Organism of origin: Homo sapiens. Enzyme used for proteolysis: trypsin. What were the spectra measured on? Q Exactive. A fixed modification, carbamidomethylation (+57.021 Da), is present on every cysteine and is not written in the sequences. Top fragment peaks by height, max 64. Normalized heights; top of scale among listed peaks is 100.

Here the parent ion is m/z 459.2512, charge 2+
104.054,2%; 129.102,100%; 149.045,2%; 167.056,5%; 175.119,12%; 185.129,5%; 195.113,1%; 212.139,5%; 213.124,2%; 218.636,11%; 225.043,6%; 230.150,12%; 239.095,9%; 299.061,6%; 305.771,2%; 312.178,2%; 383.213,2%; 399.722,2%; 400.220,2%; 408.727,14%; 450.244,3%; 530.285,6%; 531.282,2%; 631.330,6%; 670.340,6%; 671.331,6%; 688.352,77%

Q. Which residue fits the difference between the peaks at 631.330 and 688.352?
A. The peaks are 57.022 apart, matching glycine (G) with residue mass 57.021.

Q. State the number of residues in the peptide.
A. Number of residues: 8.

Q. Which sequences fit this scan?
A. TKGTFAHR
Estimated confidence: high, 99%
Close rivals: none found

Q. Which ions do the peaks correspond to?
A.
175.119 → y1+
212.139 → b2-H2O+
213.124 → b2-NH3+
230.150 → b2+
312.178 → y2+
383.213 → y3+
399.722 → y7-H2O++
408.727 → y7++
450.244 → prec-H2O++
530.285 → y4+
631.330 → y5+
670.340 → y6-H2O+
671.331 → y6-NH3+
688.352 → y6+

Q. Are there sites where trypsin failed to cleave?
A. n = 1; after K2.

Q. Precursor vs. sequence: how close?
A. The deviation from the calculated m/z of 459.2512 is -0.1 ppm.

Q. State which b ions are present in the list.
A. b2.